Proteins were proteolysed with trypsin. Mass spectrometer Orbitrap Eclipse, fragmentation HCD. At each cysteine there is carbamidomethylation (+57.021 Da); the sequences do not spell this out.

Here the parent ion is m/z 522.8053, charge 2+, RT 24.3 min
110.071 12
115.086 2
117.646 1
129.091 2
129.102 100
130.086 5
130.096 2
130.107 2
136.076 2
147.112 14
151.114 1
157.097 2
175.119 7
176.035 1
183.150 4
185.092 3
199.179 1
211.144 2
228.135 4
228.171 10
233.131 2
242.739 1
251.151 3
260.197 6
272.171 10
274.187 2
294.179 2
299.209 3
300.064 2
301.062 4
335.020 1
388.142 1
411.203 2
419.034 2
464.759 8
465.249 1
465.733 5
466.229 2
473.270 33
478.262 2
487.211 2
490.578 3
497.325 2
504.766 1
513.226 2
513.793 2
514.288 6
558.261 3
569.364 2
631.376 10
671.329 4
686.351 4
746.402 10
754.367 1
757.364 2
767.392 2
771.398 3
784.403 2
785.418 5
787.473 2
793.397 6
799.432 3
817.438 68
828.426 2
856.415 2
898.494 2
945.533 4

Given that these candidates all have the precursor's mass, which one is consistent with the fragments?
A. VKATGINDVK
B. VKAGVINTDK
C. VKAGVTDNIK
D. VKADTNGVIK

VKADTNGVIK, option D. b and y ions matched: 9 for A, 8 for B, 10 for C and 12 for D.

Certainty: 0.99
Ion assignments:
* 147.11 = y1 +K
* 260.20 = y2 +I
* 631.38 = y6
* 746.40 = y7 +D
* 817.44 = y8 +A
* 945.53 = y9 +K
* 473.27 = y9 2+
* 228.17 = b2 +VK
* 299.21 = b3 +A
* 686.35 = b7
* 785.42 = b8 +V
* 898.49 = b9 +I
* 129.10 = y1-H2O
* 130.09 = y1-NH3
* 799.43 = y8-H2O
* 464.76 = y9-NH3 2+
* 211.14 = b2-NH3
* 767.39 = b8-H2O
* 513.79 = p-H2O 2+
* 514.29 = p-NH3 2+
* 157.10 = int GV
* 388.14 = int DTNG
* 130.11 = y1-H2O iso1